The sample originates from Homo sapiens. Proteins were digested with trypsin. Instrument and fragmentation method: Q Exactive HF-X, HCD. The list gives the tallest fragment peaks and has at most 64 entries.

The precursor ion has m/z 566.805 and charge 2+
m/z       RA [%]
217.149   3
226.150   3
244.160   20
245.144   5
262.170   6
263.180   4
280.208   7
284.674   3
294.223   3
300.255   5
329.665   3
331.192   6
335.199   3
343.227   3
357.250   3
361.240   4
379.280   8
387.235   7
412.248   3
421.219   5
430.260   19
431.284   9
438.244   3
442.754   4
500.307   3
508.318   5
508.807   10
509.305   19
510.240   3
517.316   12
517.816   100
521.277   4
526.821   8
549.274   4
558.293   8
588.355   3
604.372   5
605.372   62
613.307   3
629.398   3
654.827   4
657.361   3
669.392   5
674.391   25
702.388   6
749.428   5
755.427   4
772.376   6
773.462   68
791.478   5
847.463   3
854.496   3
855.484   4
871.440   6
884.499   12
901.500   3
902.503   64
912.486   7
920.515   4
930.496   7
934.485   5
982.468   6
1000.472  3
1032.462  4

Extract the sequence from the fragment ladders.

With m/z 566.805 and charge 2+, the precursor has a neutral mass of 1131.595 Da.

Reading from the C-terminal end, the y series starts at water plus a proton (19.018):
y? 280.208: +261.190 = an unread stretch
y? 379.280: +99.072 = V
y? 508.318: +129.038 = E
y? 605.372: +97.054 = P
y? 772.376: +167.004 = S(+79.97)
y? 871.440: +99.064 = V
y? 1000.472: +129.032 = E
Gap between the last y ion and the whole peptide (MH+): 132.13 = K(+4.03)

The b ladder begins at 1.007 (a proton) and is read from the N-terminus:
b? 262.170: +261.163 = an unread stretch
b? 361.240: +99.070 = V

These singly charged ions give only part of the sequence: K[Label:2H(4)]EVS[Phospho]PEV[261.190 Da].

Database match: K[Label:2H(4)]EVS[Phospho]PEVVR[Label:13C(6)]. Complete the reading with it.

- VR[Label:13C(6)]: calculated 261.190, observed 261.190
The whole peptide comes to 1131.593 Da, against 1131.595 measured.

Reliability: 0.99
Ion assignments:
517.816 → p-H3PO4(2+)
773.462 → y7-H3PO4
902.503 → y8-H3PO4
605.372 → y5
674.391 → y6-H3PO4
244.160 → b2-H2O
430.260 → b4-H3PO4
379.280 → y3
558.293 → p-NH3(2+)
387.235 → y7-H3PO4(2+)
280.208 → y2
982.468 → y8-H2O
772.376 → y6
262.170 → b2
871.440 → y7
245.144 → b2-NH3
508.318 → y4
361.240 → b3
263.180 → y2-NH3
755.427 → b7-H3PO4
343.227 → b3-H2O
1000.472 → y8
854.496 → b8-H3PO4
588.355 → y5-NH3